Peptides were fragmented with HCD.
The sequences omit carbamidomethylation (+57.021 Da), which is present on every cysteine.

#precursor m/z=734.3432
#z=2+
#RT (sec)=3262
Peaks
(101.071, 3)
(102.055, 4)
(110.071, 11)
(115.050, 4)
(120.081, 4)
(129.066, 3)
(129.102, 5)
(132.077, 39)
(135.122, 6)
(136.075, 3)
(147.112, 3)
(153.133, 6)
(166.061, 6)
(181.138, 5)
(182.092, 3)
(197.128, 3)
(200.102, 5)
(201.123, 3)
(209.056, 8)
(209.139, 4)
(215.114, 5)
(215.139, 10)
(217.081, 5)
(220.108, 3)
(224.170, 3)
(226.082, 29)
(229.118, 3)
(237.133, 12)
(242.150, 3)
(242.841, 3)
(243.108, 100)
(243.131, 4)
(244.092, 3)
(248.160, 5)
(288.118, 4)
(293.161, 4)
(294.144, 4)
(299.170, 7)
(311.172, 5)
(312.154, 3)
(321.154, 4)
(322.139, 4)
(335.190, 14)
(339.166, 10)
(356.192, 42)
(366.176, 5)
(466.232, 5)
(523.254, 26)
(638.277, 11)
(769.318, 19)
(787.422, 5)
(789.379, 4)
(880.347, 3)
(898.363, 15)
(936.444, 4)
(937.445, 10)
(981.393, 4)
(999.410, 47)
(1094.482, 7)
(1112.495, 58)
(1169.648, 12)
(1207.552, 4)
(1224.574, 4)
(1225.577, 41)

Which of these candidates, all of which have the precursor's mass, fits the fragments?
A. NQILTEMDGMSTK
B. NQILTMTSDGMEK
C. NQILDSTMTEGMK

A, peptide NQILTEMDGMSTK. Series b and y, matched ions: 13 for A, 7 for B and 6 for C.

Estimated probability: 99%
Identified fragments: imm Q (101.071), imm E (102.055), y1-H2O (129.102), y1 (147.112), internal LT-H2O (197.128), a2 (215.114), internal LT (215.139), b2-NH3 (226.082), internal QI (242.150), b2 (243.108), y2 (248.160), y3 (335.190), b3-NH3 (339.166), b3 (356.192), y4 (466.232), y5 (523.254), y6 (638.277), y7 (769.318), y8-H2O (880.347), y8 (898.363), y9-H2O (981.393), y9 (999.410), y10-H2O (1094.482), y10 (1112.495), y11 (1225.577)